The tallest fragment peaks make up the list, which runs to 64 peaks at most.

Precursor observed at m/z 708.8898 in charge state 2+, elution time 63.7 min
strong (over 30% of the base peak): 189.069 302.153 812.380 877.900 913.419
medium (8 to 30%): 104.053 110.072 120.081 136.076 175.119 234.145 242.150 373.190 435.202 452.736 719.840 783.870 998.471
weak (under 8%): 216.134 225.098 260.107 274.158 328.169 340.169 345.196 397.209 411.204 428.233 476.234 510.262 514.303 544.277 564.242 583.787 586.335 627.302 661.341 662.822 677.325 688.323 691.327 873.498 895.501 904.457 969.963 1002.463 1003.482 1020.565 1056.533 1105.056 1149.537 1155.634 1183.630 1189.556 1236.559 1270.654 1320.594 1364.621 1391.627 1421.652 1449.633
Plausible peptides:
1. RPYPFVLFYSK, probability 0.90
Molecular formula: C72H101N15O15; Explained intensity: 11%; Bonds covered: 5 of 10; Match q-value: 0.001; Source protein: Inactive histone-lysine N-methyltransferase 2E (Kmt2e, Q3UG20); Position in protein: 377-387; Taxon: Mus musculus; Order taken from the database: R1-F5, V6-L7
Marked peaks: imm F 120.081, imm Y 136.076, y2-18 216.134, y2 234.145, y3 397.209, y4 544.277, b5 661.341, b7 873.498, b8 1020.565, a9 1155.634, b9 1183.630, b10 1270.654
Probably co-isolated: MGLAMGGAGGASFDRAIEMER, charge 3, m/z 709.66; its peaks: y1 175.119, b2 189.069, b3 302.153, b4 373.190, y3 435.202, y4 564.242, y5 677.325

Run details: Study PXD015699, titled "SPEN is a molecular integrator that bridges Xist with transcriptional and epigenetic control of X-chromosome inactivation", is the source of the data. The sample was sourced from Mus musculus. Sample details: material: nuclear extract; extract: GFP-trap immunoprecipitate. Protein cleavage by trypsin. Spectra were acquired by HCD fragmentation; the instrument was Q Exactive HF-X.